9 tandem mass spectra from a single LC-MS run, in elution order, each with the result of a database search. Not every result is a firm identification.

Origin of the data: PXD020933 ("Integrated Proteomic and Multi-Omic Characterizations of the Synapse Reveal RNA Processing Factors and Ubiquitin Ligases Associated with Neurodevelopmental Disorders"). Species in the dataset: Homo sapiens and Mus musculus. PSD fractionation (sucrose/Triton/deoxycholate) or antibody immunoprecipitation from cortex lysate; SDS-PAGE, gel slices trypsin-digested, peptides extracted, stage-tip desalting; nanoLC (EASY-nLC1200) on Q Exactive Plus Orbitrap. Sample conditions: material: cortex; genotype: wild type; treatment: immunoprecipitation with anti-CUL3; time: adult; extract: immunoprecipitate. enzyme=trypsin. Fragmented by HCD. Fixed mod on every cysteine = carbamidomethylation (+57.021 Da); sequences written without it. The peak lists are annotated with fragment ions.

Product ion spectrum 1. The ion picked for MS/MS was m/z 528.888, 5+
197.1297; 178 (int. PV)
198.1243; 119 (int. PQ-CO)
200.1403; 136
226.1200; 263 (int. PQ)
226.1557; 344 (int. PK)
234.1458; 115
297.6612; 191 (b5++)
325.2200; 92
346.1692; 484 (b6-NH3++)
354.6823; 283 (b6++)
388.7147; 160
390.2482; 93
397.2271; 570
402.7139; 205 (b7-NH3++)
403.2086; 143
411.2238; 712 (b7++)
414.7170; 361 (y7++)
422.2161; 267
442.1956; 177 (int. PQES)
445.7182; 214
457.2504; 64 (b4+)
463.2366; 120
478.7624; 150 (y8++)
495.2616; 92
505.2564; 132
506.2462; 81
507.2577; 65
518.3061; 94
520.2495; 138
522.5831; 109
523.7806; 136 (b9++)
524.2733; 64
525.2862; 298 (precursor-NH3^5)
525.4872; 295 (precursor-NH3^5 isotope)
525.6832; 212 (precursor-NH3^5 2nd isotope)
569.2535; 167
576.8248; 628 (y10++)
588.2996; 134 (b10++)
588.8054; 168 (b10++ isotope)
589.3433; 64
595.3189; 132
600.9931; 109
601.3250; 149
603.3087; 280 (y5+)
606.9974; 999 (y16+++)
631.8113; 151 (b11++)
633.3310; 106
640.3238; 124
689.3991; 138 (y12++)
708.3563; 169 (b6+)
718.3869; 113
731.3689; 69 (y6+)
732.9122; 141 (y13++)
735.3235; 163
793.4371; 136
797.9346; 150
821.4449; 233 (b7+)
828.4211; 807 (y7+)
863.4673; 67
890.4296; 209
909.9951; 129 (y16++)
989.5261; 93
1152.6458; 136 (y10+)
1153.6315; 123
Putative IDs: {"GRKDHNIPQESPKPVKPQGELER isolated at M+1": "99%"}
Formula: C113H187N37O36; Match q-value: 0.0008; Taxon: Mus musculus

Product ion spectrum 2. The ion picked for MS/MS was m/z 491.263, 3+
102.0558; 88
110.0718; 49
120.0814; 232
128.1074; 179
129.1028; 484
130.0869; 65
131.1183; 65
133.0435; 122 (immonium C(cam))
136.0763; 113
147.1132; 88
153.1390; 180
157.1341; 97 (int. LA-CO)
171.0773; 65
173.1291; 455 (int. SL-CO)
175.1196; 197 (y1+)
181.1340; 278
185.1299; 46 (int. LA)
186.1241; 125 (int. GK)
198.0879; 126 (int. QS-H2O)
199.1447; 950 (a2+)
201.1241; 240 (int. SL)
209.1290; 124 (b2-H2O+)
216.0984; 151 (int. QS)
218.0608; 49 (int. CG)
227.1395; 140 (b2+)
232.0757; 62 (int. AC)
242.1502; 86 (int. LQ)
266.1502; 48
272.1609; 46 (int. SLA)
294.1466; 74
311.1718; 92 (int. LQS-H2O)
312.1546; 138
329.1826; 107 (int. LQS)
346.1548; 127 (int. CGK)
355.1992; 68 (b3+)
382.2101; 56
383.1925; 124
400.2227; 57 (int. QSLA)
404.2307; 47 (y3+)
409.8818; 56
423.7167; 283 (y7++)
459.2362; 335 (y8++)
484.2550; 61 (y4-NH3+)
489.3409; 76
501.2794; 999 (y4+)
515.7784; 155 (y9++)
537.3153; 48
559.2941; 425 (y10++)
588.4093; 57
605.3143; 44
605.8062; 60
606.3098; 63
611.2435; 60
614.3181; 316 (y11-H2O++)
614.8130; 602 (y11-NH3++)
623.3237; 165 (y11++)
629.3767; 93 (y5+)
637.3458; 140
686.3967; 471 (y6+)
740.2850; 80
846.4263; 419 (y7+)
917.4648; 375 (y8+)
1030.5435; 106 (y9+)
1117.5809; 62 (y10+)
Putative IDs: {"(+42.01)-ALQSLACGKPTQR": "70%"}

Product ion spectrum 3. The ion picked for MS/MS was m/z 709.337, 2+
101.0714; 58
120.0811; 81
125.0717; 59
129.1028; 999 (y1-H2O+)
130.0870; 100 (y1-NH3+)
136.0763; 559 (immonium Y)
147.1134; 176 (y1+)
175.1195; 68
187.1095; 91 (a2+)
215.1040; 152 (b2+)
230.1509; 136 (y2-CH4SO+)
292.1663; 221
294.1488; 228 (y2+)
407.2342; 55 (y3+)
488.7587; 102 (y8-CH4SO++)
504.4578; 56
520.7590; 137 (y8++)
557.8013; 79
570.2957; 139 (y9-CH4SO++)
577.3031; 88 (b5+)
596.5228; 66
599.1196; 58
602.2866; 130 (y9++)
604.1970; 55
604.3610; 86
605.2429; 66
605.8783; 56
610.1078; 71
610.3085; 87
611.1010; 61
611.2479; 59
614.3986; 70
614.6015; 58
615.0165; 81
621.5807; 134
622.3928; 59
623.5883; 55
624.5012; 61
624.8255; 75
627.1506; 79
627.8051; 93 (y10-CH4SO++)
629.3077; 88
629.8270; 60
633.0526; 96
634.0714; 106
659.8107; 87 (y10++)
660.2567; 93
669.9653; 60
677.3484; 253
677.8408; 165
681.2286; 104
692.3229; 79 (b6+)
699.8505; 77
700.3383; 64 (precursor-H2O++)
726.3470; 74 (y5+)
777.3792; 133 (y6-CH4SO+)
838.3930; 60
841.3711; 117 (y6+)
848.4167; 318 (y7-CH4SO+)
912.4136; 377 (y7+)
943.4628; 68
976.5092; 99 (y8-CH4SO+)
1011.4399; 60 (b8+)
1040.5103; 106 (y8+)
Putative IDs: {"VDYKADEW(+3.99)LM(+15.99)K": "90%"}
Formula: C63H96N14O21S; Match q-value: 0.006

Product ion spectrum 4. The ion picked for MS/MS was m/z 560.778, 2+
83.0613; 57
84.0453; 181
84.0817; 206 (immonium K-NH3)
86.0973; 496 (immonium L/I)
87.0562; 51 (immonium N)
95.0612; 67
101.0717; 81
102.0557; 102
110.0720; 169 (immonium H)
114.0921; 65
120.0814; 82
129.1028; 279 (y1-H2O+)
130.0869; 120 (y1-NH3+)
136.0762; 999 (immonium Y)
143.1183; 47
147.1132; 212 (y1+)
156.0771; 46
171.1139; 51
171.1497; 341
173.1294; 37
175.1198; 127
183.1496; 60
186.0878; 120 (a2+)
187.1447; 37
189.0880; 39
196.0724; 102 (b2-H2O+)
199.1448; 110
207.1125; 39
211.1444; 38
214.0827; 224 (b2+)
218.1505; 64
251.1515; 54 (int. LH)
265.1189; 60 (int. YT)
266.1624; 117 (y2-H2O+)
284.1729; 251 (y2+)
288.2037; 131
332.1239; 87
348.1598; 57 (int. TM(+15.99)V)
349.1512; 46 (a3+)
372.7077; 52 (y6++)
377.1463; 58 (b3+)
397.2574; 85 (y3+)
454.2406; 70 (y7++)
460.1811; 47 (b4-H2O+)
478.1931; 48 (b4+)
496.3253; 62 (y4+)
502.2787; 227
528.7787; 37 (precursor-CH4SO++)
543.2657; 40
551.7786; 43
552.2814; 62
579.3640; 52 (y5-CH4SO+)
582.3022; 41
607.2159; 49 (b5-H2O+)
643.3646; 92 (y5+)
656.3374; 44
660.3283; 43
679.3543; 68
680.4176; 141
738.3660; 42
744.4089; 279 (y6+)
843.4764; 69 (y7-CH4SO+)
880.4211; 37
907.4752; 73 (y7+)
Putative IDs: {"(+27.99)-NAYTM(+15.99)VLHK": "90%"}
Formula: C49H77N13O15S; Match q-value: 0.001

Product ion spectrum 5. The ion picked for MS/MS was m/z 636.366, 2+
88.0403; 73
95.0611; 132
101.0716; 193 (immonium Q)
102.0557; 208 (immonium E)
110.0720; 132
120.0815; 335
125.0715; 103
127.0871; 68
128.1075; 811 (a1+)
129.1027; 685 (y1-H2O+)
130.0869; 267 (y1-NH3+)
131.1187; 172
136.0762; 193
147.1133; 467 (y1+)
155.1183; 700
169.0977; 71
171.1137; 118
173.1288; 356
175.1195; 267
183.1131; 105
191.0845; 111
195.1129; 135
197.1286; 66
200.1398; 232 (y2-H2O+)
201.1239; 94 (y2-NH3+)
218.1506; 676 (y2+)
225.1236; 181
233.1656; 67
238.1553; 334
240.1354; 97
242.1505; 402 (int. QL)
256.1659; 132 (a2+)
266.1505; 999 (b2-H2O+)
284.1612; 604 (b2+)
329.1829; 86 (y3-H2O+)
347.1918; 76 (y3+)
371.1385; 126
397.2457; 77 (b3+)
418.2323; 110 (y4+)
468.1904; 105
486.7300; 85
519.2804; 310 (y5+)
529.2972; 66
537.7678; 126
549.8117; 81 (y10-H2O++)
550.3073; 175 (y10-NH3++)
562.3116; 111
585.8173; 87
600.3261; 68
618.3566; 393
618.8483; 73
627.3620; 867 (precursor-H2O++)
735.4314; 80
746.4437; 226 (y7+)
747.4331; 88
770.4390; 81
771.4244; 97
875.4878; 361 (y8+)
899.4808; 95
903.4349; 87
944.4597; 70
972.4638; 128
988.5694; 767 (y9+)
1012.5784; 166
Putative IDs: {"(+42.01)-LQLEKVTAEAK": "90%"}
Formula: C56H98N14O19; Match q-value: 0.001

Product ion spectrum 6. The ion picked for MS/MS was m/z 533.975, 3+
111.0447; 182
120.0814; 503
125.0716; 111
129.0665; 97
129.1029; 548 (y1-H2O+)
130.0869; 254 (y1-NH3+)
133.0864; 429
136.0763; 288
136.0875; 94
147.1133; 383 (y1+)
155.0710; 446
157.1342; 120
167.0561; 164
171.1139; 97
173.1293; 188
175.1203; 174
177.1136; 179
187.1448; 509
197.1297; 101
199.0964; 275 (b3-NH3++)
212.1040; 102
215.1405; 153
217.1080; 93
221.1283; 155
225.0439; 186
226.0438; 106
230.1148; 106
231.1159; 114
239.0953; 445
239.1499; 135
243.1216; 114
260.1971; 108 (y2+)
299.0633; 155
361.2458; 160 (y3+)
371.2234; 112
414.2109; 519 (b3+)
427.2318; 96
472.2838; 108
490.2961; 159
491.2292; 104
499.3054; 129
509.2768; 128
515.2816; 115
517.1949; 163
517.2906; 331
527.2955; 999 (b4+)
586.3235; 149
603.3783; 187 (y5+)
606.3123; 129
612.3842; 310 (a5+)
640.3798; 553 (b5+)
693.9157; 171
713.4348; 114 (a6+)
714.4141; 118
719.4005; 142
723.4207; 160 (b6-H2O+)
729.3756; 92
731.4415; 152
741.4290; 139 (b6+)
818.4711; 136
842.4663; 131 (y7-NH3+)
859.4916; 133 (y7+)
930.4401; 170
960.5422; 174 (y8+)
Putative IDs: {"RQELITQQIQ(+0.98)TLK": "99%"}
Formula: C69H122N20O23

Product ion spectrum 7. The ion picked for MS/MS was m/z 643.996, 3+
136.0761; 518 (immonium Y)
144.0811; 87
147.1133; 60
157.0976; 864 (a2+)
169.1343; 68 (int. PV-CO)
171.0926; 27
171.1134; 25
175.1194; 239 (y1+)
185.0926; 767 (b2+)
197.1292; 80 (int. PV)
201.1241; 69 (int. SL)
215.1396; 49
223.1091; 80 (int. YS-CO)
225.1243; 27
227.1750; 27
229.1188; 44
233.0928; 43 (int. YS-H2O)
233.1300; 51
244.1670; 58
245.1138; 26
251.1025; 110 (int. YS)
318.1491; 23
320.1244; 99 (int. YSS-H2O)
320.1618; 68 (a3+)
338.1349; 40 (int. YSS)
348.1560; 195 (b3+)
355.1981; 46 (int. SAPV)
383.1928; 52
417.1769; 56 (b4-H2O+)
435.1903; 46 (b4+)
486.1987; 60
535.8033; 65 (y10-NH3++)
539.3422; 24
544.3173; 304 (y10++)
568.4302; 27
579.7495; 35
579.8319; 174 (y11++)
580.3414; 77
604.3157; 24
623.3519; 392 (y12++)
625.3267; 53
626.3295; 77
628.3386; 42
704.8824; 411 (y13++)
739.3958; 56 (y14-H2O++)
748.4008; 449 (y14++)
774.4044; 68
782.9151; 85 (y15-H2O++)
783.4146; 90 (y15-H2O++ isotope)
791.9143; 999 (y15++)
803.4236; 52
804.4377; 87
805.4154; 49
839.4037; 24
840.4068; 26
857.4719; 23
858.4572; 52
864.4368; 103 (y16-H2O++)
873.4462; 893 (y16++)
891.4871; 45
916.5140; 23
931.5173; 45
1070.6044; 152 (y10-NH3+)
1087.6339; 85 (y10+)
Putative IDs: {"(+26.02)-SAYSSYSAPVSSSLSVRR": "70%"}

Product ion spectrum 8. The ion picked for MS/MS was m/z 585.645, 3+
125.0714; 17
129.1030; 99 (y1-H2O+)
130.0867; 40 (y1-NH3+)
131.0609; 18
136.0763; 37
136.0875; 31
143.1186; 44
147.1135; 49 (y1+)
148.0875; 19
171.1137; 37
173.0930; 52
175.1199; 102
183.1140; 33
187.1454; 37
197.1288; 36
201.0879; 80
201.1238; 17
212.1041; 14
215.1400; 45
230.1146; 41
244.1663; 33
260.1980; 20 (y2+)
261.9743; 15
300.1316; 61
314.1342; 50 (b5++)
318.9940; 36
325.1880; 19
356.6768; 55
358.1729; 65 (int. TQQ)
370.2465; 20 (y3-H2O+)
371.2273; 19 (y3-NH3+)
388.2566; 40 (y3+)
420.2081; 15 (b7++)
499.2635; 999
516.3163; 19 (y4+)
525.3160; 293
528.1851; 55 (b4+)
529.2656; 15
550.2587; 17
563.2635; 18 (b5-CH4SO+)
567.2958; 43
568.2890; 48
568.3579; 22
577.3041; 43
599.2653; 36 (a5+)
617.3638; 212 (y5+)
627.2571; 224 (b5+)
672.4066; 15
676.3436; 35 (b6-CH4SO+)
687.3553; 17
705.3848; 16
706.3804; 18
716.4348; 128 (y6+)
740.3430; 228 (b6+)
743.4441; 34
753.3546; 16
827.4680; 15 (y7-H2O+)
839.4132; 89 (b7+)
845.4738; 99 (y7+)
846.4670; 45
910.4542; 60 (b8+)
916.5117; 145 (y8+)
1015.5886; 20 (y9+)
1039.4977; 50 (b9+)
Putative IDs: {"M(+15.99)Q(+0.98)HNVLVAEVTQQLK": "50%", "M(+15.99)QHN(+0.98)VLVAEVTQQLK": "45%"}
These differ only in where the modification sits.

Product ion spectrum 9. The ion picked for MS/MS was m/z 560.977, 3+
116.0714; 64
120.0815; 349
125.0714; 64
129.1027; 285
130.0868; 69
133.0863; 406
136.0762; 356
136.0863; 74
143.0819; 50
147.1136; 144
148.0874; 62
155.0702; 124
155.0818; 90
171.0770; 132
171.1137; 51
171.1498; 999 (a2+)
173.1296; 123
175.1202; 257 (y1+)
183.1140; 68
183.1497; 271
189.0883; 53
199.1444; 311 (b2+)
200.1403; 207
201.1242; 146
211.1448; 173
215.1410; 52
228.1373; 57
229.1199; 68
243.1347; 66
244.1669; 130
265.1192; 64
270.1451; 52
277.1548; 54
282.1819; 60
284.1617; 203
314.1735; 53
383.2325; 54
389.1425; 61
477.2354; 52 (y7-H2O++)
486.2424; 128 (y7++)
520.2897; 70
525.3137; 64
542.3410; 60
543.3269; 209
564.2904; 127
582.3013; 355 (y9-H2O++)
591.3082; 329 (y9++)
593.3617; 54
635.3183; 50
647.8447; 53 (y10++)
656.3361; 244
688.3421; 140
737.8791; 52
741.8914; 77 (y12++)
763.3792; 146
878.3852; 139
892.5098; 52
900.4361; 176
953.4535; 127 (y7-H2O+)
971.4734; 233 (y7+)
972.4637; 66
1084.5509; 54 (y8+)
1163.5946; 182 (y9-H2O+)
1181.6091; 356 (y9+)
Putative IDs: {"VVSTLPITHQDW(+15.99)LR": "30%", "VVSTLPITH(+15.99)QDWLR": "5%"}
These differ only in where the modification sits.